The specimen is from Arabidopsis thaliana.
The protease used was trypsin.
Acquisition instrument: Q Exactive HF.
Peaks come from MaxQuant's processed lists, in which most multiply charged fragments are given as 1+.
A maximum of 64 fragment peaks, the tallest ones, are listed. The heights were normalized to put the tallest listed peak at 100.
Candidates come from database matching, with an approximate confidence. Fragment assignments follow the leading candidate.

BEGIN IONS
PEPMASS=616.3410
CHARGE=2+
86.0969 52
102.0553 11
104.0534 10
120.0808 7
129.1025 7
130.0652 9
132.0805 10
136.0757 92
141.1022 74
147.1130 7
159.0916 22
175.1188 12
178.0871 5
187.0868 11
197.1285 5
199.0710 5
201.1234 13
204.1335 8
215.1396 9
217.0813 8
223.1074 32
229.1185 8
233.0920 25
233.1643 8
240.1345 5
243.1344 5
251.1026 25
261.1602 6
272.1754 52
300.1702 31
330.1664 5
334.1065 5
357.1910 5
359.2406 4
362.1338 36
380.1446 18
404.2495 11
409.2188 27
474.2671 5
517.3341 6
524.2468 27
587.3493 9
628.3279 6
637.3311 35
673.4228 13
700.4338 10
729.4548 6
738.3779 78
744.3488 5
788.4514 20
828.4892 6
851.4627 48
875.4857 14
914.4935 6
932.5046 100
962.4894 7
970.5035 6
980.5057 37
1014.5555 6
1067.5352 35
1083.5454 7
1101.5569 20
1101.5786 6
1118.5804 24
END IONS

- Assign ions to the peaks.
  147.1130 (y1), 204.1335 (y2), 404.2495 (y4), 517.3341 (y5), 673.4228 (y7), 788.4514 (y8), 875.4857 (y9), 932.5046 (y10), 1118.5804 (y11), 300.1702 (b2), 357.1910 (b3), 129.1025 (y1-H2O), 914.4935 (y10-H2O), 1101.5569 (y11-NH3), 272.1754 (a2), 86.0969 (imm. L/I), 159.0916 (imm. W)

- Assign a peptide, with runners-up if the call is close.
  IWGSN(deam)GVLVTGK
Chance of being right: 99%

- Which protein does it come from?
  GLABROUS1 enhancer-binding protein-like (GEBPL, Q9SB42), residues 236 to 247; it is shared, with other genes numbering 1.

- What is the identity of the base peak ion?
  The peak at m/z 932.5046 comes from y10, that is, the last 10 residues (GSNGVLVTGK), charge 1+.

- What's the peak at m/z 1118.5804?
  The identity of the m/z 1118.5804 peak is y11: the last 11 residues (WGSNGVLVTGK), charge 1+.

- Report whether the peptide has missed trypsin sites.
  Zero missed sites.